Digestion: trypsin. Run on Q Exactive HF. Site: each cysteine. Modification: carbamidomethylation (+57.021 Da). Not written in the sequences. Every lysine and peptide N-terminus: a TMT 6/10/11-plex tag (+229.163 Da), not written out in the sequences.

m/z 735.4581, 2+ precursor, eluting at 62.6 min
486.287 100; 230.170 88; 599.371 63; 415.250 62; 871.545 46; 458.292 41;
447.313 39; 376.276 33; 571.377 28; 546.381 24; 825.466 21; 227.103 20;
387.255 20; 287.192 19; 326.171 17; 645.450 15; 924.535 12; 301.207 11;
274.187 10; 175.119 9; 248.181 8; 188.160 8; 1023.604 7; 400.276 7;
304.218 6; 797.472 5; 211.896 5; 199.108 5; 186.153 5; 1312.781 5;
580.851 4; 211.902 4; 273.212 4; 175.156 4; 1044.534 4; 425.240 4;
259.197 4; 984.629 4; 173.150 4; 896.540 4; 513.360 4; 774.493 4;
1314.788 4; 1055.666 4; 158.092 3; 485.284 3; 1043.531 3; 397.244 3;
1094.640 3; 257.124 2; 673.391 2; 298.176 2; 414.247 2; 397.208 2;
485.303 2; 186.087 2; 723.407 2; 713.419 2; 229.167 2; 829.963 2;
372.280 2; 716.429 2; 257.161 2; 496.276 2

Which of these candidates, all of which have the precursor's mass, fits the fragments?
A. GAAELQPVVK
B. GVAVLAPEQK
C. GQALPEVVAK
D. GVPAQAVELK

Selected: C, GQALPEVVAK.

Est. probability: 99%
Explained peaks: b3 (486.287) | cleaved tag (230.170) | b4 (599.371) | b2 (415.250) | y6 (871.545) | a3 (458.292) | y2 (447.313) | y1 (376.276) | a4 (571.377) | y3 (546.381) | b6 (825.466) | PE internal (227.103) | a2 (387.255) | b1 (287.192) | PEV internal (326.171) | y4 (645.450) | b7 (924.535) | b8 (1023.604) | a6 (797.472) | PE-CO internal (199.108) | PEVV internal (425.240) | a1 (259.197) | y7 (984.629) | a7 (896.540) | y5 (774.493) | y8 (1055.666) | b2-H2O (397.244) | b9 (1094.640) | PEVVA internal (496.276)